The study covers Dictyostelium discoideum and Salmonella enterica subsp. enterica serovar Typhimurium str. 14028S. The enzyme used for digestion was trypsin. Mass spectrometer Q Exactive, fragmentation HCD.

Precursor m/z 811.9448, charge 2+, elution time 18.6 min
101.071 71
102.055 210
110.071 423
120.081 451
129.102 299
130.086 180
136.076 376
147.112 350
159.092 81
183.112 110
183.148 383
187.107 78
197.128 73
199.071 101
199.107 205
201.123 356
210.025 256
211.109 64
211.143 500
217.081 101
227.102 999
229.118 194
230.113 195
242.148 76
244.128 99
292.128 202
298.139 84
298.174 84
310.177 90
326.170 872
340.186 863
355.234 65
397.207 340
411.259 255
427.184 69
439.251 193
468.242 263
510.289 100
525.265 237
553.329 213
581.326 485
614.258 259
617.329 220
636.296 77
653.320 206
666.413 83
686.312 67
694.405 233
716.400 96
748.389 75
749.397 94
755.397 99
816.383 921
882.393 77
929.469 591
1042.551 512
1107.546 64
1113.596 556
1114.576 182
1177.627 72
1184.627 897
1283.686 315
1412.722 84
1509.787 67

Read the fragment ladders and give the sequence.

The precursor appears at m/z 811.9448 with charge 2+; its neutral mass is 1621.875 Da.

Reading from the C-terminal end, the y series starts at water plus a proton (19.018):
y1 147.112: +128.094 = K
y2 310.177: +163.065 = Y
y4 525.265: +215.088 = a gap that fits N + T, or Q + S (order open)
y5 653.320: +128.055 = Q
y6 816.383: +163.063 = Y
y7 929.469: +113.086 = L/I
y8 1042.551: +113.082 = L/I
y9 1113.596: +71.045 = A
y10 1184.627: +71.031 = A
y11 1283.686: +99.059 = V
y12 1412.722: +129.036 = E
y13 1509.787: +97.065 = P
MH+ - last y ion: 113.10 = L/I

Start at 1.007 (a proton) and follow the b series from the N-terminus:
b2 211.143: +210.136 = a gap that fits L/I + P (order open)
b3 340.186: +129.043 = E
b4 439.251: +99.065 = V
b5 510.289: +71.038 = A
b6 581.326: +71.037 = A
b7 694.405: +113.079 = L/I

What the steps support is LPEVAALLYQ[215.088 Da]YK; they leave the rest open. Mass does not tell L from I, so L stands for either.

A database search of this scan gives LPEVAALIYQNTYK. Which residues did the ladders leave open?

NT weighs 215.091, for the gap of 215.088.
Whole peptide: calculated 1621.872 Da, measured 1621.875.

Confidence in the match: near certain, 99%
Labelled peaks:
227.102 internal-PE
816.383 y6
1184.627 y10
326.170 internal-PEV
340.186 b3
929.469 y7
1113.596 y9
1042.551 y8
211.143 b2
581.326 b6
183.148 a2
136.076 imm(Y)
201.123 internal-EV-CO
147.112 y1
397.207 internal-PEVA
1283.686 y11
129.102 y1-H2O
468.242 internal-PEVAA
411.259 a4
525.265 y4
694.405 b7
553.329 a6
102.055 imm(E)
653.320 y5
199.107 internal-PE-CO
292.128 internal-YQ
229.118 internal-EV
439.251 b4
130.086 y1-NH3
510.289 b5
755.397 y13^2
310.177 y2
1412.722 y12
666.413 a7
636.296 y5-NH3
242.148 internal-VAA
101.071 imm(Q)
1509.787 y13
355.234 internal-VAAL